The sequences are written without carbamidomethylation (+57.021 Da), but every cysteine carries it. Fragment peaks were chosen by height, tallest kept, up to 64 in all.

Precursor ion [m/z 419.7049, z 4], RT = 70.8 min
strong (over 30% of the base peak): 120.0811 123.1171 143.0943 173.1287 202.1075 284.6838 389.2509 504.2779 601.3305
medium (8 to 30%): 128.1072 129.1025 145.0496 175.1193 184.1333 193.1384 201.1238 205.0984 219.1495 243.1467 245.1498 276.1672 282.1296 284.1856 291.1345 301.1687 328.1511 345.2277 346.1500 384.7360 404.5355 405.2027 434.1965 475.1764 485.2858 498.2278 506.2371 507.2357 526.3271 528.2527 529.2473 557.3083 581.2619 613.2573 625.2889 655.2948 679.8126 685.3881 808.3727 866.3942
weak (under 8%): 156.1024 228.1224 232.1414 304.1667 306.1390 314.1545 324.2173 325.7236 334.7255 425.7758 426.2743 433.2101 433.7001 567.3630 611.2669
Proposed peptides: unidentified
Observed mass: 1674.790 Da

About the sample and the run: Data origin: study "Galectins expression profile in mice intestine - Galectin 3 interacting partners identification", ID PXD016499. Sampled organism(s): Mus musculus. Conditions of this sample: strain: C57BL/6; material: jejunum enterocytes. Digestion protease: trypsin. Fragmentation technique: HCD.